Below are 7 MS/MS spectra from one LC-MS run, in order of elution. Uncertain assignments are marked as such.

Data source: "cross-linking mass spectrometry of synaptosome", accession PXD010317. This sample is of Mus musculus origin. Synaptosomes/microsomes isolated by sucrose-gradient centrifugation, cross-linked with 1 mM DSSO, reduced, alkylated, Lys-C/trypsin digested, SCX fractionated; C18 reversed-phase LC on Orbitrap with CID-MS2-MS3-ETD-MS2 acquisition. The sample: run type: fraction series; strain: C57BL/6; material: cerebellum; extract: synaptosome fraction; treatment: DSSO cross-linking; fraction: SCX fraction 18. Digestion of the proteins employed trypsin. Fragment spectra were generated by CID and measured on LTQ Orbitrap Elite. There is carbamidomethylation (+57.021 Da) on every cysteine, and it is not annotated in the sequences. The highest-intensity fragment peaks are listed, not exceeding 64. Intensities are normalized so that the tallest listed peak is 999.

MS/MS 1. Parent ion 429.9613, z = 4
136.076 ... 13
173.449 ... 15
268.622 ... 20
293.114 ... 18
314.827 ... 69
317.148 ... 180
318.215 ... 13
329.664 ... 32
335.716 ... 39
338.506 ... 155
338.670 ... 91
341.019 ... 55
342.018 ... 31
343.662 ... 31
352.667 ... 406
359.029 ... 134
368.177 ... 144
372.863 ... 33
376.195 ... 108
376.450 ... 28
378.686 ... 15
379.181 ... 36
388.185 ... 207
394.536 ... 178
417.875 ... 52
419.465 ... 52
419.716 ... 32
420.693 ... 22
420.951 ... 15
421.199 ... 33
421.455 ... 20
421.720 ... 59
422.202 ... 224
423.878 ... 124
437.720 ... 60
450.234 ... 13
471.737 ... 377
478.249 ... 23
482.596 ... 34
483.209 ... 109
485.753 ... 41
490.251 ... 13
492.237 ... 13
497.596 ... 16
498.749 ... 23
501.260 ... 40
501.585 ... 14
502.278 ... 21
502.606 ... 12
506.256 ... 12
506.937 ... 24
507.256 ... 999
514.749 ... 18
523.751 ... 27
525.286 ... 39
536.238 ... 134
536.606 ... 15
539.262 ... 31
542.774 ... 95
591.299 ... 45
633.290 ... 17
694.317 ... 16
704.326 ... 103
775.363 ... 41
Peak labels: 318.215 = y2, 378.686 = y6++, 422.202 = y7++, 471.737 = y8++, 314.827 = y8+++, 507.256 = y9++, 338.506 = y9+++, 542.774 = y10++, 591.299 = y11++, 394.536 = y11+++, 536.238 = b4, 268.622 = b4++, 633.290 = b5, 317.148 = b5++, 704.326 = b6, 352.667 = b6++, 775.363 = b7, 388.185 = b7++, 437.720 = b8++, 343.662 = b6-H2O++, 379.181 = b7-H2O++, 293.114 = int(YE), 136.076 = Imm-Y
Best candidate: DKYEPAAVSEHGDKK[+43.0058]
Match confidence: 0.85
Other contenders: DKYEPAAVSEHGDK[+43.0058]K 0.05
The site of the modification is ambiguous.
Elemental formula: C73H113N21O27; Bonds covered: 7 of 14; Organism: Mus musculus; Neutral mass: 1715.816 Da

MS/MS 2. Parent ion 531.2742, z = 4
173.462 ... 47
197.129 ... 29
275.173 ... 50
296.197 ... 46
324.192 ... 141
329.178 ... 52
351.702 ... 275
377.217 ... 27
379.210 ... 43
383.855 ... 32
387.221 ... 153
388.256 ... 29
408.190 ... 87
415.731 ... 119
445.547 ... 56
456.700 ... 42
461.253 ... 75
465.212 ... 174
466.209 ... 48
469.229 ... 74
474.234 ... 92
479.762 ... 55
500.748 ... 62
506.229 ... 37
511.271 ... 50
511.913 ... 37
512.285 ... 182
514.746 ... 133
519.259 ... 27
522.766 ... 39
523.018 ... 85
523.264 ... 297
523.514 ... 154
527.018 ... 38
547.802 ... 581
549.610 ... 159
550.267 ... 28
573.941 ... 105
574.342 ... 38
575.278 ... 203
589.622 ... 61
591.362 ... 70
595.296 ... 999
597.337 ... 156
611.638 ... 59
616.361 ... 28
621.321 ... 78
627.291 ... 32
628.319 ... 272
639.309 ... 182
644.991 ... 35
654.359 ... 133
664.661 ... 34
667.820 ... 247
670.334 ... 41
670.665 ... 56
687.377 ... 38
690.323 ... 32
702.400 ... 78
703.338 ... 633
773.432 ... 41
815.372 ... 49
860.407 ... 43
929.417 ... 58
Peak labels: 616.361 = y6, 377.217 = y7++, 512.285 = y10++, 547.802 = y11++, 597.337 = y12++, 654.359 = y13++, 621.321 = y18+++, 670.334 = y19+++, 815.372 = b7, 408.190 = b7++, 929.417 = b8, 465.212 = b8++, 514.746 = b9++, 550.267 = b10++, 197.129 = b2-CH4SO, 456.700 = b8-NH3++, 506.229 = b9-NH3++, 527.018 = p-NH3++++, 670.665 = y19+++ M+1
Best candidate: IM[+15.9949]RPDDANVAGNVHGGT[+27.9949]ILK
Match confidence: 0.35
Other contenders: something else 0.65
Neutral mass: 2121.068 Da

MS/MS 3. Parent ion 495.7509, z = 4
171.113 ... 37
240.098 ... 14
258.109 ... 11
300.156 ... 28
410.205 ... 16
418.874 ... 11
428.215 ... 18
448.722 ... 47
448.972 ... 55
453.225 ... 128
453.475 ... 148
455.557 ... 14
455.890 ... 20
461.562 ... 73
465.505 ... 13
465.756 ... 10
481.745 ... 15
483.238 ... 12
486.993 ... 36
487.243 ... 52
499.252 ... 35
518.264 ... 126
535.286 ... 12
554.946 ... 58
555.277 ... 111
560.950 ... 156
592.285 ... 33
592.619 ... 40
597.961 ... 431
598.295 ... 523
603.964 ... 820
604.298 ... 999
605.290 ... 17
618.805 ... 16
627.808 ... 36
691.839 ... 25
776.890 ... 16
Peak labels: 627.808 = y11++, 418.874 = y11+++, 691.839 = y12++, 461.562 = y12+++, 776.890 = y14++, 518.264 = y14+++, 560.950 = y15+++, 603.964 = y16+++, 453.225 = y16++++, 171.113 = b2, 300.156 = b3, 428.215 = b4, 499.252 = b5, 618.805 = y11-H2O++, 410.205 = b4-H2O, 453.475 = y16++++ M+1, 604.298 = y16+++ M+1
Best candidate: GIEQAVQS[+27.9949]HAVAEEEARK
Match confidence: 0.35
Other contenders: something else 0.65
Neutral mass: 1978.974 Da

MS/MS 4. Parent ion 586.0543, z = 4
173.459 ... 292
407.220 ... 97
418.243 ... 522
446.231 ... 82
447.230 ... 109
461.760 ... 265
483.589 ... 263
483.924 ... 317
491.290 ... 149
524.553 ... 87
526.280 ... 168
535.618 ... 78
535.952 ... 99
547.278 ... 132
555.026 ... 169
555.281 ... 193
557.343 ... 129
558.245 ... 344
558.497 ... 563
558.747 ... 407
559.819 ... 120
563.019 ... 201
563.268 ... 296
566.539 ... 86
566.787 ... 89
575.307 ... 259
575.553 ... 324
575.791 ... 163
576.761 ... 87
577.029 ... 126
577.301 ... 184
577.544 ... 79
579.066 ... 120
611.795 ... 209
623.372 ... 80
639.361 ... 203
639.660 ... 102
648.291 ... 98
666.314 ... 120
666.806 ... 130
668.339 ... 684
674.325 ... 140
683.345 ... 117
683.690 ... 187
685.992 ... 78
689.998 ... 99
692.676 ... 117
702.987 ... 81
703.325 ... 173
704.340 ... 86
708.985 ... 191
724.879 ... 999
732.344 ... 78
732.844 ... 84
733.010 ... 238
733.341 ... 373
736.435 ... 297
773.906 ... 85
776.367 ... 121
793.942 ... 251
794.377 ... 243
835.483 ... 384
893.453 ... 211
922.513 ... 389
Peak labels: 547.278 = y10++, 611.795 = y11++, 668.339 = y12++, 724.879 = y13++, 483.589 = y13+++, 535.618 = y15+++, 683.345 = y20+++, 794.377 = b8, 893.453 = b9, 447.230 = b9++, 776.367 = b8-H2O, 483.924 = y13+++ M+1, 535.952 = y15+++ M+1
Best candidate: [+43.0058]-HILEGGSGVIIEHPGEESPGRK
Match confidence: 0.30
Other contenders: something else 0.70
Neutral mass: 2340.188 Da

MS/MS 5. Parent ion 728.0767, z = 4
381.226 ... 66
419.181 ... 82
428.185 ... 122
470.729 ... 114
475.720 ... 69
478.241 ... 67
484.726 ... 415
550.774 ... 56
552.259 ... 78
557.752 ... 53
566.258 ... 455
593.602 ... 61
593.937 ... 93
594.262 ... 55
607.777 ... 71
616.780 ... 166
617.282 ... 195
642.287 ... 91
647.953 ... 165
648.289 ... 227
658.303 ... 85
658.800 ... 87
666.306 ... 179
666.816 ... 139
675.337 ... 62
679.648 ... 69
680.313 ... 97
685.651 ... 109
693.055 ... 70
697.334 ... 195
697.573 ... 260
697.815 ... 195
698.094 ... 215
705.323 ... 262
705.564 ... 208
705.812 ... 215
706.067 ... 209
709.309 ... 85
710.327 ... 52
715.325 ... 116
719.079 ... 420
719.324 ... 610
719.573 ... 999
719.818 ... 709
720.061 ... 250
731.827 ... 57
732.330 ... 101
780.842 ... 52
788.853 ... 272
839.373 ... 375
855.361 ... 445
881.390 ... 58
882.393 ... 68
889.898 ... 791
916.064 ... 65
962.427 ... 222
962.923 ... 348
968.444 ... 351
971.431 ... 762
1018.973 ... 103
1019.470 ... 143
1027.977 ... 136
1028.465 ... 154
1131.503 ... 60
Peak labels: 381.226 = y3, 550.774 = y9++, 666.306 = y11++, 731.827 = y12++, 788.853 = y13++, 839.373 = y14++, 889.898 = y15++, 593.602 = y15+++, 971.431 = y16++, 647.953 = y16+++, 1027.977 = y17++, 685.651 = y17+++, 855.361 = b8, 428.185 = b8++, 968.444 = b9, 484.726 = b9++, 1131.503 = b10, 566.258 = b10++, 616.780 = b11++, 881.390 = y15-NH3++, 962.427 = y16-H2O++, 962.923 = y16-NH3++, 1018.973 = y17-H2O++, 419.181 = b8-H2O++, 475.720 = b9-H2O++, 607.777 = b11-H2O++, 658.303 = b12-H2O++, 715.325 = b13-H2O++, 780.842 = b14-H2O++, 593.937 = y15+++ M+1, 617.282 = b11++ M+1, 648.289 = y16+++ M+1, 658.800 = b12-H2O++ M+1, 732.330 = y12++ M+1, 1019.470 = y17-H2O++ M+1
Best candidate: AREEN[-17.0265]GSQLYTTNMCAGQYEELPHK
Match confidence: 0.35
Other contenders: something else 0.65
Neutral mass: 2908.278 Da

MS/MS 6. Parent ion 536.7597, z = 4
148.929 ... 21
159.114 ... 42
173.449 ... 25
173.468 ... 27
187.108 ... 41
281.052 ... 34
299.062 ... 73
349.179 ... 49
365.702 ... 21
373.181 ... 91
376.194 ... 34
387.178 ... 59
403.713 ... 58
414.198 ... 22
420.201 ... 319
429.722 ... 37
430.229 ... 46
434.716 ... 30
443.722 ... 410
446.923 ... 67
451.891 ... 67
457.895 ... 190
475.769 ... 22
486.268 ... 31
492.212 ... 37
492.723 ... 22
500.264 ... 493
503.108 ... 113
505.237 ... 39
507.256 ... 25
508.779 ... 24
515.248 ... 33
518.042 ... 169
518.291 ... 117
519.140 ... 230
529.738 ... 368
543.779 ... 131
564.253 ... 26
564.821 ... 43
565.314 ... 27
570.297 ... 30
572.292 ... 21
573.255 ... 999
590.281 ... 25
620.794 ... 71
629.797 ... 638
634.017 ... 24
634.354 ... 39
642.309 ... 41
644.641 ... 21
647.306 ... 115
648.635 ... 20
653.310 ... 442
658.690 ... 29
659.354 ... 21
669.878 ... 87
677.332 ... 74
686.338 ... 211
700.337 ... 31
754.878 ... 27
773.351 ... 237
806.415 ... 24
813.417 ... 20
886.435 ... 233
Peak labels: 376.194 = y4, 505.237 = y5, 529.738 = y10++, 573.255 = y11++, 629.797 = y12++, 420.201 = y12+++, 686.338 = y13++, 457.895 = y13+++, 653.310 = y18+++, 187.108 = b2, 430.229 = b4, 642.309 = b6, 773.351 = b7, 387.178 = b7++, 886.435 = b8, 443.722 = b8++, 500.264 = b9++, 543.779 = b10++, 572.292 = b11++, 754.878 = b14++, 590.281 = b16+++, 564.253 = y11-H2O++, 620.794 = y12-H2O++, 677.332 = y13-H2O++, 434.716 = b8-H2O++, 159.114 = a2
Best candidate: SVDKDPMLLSGT[+27.9949]HVMEGSGR
Match confidence: 0.75
Other contenders: something else 0.25
Neutral mass: 2143.010 Da

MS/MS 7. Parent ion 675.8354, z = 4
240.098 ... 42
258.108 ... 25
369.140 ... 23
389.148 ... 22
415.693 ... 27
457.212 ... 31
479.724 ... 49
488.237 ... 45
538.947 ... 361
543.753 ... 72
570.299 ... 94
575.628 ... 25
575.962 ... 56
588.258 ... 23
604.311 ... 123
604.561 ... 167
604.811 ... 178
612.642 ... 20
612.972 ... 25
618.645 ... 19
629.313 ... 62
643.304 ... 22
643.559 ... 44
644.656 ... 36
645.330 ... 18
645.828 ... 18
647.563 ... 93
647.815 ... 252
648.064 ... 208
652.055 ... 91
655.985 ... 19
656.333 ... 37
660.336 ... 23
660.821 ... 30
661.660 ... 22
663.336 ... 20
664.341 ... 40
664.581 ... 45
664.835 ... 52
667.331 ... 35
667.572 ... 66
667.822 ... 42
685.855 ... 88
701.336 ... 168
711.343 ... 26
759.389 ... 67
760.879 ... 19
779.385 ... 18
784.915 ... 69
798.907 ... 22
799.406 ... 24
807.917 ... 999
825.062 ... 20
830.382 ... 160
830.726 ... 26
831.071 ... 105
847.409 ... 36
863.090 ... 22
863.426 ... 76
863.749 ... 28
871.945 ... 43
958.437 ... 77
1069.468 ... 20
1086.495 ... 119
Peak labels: 629.313 = y10++, 685.855 = y11++, 759.389 = y12++, 807.917 = y13++, 538.947 = y13+++, 871.945 = y14++, 667.331 = y16+++, 830.726 = y20+++, 647.563 = y21++++, 457.212 = b4, 570.299 = b5, 701.336 = b6, 830.382 = b7, 958.437 = b8, 1086.495 = b9, 798.907 = y13-H2O++, 799.406 = y13-NH3++, 863.426 = y14-NH3++, 1069.468 = b9-NH3, 240.098 = int(EQ-H2O), 258.108 = int(EQ), 389.148 = int(MEQ), 647.815 = y21++++ M+1, 648.064 = y21++++ M+2
Best candidate: IPMDIMEQQPFLS[+27.9949]DNKPLDRER
Match confidence: 0.75
Other contenders: something else 0.25
Neutral mass: 2699.312 Da